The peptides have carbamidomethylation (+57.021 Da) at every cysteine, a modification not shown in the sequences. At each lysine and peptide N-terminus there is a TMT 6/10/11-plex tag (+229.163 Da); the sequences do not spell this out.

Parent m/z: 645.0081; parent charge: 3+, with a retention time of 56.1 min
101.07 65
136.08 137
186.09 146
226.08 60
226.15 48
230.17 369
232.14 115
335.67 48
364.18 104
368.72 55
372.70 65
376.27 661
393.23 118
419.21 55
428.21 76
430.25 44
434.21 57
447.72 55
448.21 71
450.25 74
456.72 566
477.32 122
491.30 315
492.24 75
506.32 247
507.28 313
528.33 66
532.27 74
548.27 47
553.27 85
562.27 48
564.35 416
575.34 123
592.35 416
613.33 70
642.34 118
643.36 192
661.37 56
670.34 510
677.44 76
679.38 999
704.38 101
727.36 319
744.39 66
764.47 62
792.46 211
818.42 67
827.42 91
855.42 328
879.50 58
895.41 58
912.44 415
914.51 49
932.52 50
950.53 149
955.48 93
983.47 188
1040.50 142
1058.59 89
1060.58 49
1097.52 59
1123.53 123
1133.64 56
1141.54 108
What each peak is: 101.07: immonium Q, 136.08: immonium Y, 186.09: int GQ, 230.17: cleaved tag, 376.27: y1, 450.25: b2, 491.30: y2, 507.28: b3, 592.35: y3, 642.34: a4, 661.37: y4-H2O, 670.34: b4, 679.38: y4, 727.36: b5, 792.46: y5, 827.42: a6, 855.42: b6, 895.41: b7-NH3, 912.44: b7, 932.52: y7-H2O, 950.53: y7, 955.48: a8, 983.47: b8, 1040.50: b9, 1060.58: y9-H2O, 1123.53: b10-H2O, 1141.54: b10
Proposed peptide: GYGYGQGAGTLSTDK (99%)
Formula: C79[13C]8H135N19[15N]2O28
Mass error: +1.6 ppm
Intensity explained: 63%
Protein: Cysteine and glycine-rich protein 1 (CSRP1, A0ABI7W8H2)
Position in protein: 124-138
Organism: Felis catus
Measured neutral mass: 1932.002 Da
Order not shown by the fragments: G1-Y2

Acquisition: The sample derives from Felis catus. Sample details: material: kidney cortex. The protease used was trypsin. The experiment used Orbitrap Fusion Lumos as its mass spectrometer.